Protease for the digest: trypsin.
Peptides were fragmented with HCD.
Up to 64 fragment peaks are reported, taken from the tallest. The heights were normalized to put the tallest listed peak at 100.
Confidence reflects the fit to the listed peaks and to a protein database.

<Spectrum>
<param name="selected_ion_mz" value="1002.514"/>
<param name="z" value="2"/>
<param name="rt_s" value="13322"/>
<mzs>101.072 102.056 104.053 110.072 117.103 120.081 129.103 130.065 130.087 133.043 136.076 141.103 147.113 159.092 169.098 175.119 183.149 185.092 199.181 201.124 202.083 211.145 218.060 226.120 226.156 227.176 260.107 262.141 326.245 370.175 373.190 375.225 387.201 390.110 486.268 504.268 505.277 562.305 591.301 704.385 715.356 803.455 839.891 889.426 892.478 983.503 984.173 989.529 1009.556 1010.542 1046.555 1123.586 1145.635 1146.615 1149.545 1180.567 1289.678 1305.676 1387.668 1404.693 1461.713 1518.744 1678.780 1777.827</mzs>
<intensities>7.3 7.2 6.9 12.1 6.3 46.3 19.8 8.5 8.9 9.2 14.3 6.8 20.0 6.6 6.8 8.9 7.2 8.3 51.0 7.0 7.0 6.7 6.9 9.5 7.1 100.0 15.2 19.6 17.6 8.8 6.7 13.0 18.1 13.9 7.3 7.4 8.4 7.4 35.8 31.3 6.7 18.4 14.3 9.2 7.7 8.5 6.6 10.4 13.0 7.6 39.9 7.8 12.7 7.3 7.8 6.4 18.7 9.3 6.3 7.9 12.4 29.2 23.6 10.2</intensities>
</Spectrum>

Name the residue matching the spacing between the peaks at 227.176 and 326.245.
Here the gap is 99.069, a match for valine (V) with its residue mass of 99.068.

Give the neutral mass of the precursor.
In daltons, 2003.013, from (m/z − 1.00728) × 2.

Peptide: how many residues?
Residues: 19.

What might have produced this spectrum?
ILVC[Carbamidomethyl]GGDGSVGWVLSEIDK, 99%

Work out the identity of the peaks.
147.113 is y1, 262.141 is y2, 375.225 is y3, 504.268 is y4, 591.301 is y5, 704.385 is y6, 803.455 is y7, 989.529 is y8, 1046.555 is y9, 1145.635 is y10, 1289.678 is y12, 1404.693 is y13, 1461.713 is y14, 1518.744 is y15, 1678.780 is y16, 839.891 is y16++, 889.426 is y17++, 227.176 is b2, 326.245 is b3, 129.103 is y1-H2O, 130.087 is y1-NH3, 1387.668 is y13-NH3, 199.181 is a2, 201.124 is int(LS), 218.060 is int(C[Carbamidomethyl]G), 260.107 is int(VC[Carbamidomethyl]), 373.190 is int(LVC[Carbamidomethyl]), 390.110 is int(C[Carbamidomethyl]GGD), 102.056 is Imm-E, 133.043 is Imm-C(cam), 159.092 is Imm-W

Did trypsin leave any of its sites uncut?
None were missed.

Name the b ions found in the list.
b2 and b3.

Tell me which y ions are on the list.
y1, y2, y3, y4, y5, y6, y7, y8, y9, y10, y12, y13, y14, y15, y16 and y17.

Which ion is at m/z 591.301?
It is y5 at m/z 591.301: the last 5 residues (SEIDK), charge 1+.